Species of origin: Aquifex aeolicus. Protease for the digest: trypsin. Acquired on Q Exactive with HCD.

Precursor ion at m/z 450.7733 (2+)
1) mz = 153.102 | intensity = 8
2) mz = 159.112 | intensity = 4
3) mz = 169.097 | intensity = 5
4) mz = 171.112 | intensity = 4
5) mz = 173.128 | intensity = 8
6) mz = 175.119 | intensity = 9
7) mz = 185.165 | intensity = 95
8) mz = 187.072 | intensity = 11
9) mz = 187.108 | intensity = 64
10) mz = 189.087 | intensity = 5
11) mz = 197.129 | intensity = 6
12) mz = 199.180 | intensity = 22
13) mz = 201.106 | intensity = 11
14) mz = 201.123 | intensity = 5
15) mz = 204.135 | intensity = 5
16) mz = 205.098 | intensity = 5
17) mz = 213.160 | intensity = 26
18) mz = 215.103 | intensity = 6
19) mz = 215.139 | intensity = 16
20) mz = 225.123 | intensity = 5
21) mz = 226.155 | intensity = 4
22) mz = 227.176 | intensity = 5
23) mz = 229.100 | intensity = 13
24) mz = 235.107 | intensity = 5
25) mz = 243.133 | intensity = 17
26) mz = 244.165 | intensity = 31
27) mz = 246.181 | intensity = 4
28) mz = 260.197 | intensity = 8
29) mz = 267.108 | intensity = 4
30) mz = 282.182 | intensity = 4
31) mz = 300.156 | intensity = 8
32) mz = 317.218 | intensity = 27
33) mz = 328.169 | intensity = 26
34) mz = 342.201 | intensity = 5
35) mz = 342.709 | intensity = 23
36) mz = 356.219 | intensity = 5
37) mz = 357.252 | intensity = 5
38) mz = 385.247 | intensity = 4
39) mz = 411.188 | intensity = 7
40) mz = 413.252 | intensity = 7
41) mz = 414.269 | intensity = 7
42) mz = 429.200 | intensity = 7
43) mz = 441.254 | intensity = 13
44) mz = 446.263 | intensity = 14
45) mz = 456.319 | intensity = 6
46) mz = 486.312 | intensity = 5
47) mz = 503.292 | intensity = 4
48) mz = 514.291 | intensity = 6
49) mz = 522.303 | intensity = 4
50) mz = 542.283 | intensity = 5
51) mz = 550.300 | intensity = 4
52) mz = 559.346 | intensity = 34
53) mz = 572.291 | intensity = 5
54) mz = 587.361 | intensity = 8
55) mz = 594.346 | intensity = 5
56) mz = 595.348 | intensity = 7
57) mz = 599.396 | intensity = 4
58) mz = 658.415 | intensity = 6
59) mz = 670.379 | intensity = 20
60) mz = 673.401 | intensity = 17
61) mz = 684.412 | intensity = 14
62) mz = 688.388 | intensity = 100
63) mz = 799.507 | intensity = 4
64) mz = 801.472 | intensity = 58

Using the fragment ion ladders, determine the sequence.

For the precursor at m/z 450.7733 in charge state 2+, the neutral mass is 899.532 Da.

The y-ion series, read from the C-terminus, with a start of 19.018 (water plus a proton):
y2 260.197: +241.179 = a gap, perhaps K + L/I
y3 317.218: +57.021 = G
y4 446.263: +129.045 = E
y5 559.346: +113.083 = L/I
y6 688.388: +129.042 = E
y7 801.472: +113.084 = L/I
Step from the final y ion to the whole peptide (MH+): 99.07 = V

With a proton (1.007) as the starting point, the b ladder from the N-terminus reads:
b2 213.160: +212.153 = a gap, perhaps L/I + V
b3 342.201: +129.041 = E

Partial sequence: VLELEG[241.179 Da]. L is written for L/I.

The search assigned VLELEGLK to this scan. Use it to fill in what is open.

241.179: LK, 241.179 by calculation
Total: 899.533 Da calculated, 899.532 Da from the precursor.

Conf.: near certain, 99%
Matched peaks:
* 260.197 = y(2)
* 317.218 = y(3)
* 446.263 = y(4)
* 559.346 = y(5)
* 688.388 = y(6)
* 801.472 = y(7)
* 213.160 = b(2)
* 342.201 = b(3)
* 670.379 = y(6)-H2O
* 185.165 = a(2)
* 171.112 = int. GL
* 187.072 = int. EG
* 215.139 = int. LE-CO
* 225.123 = int. LE-H2O
* 243.133 = int. LE
* 300.156 = int. LEG
* 356.219 = int. LEL
* 429.200 = int. ELEG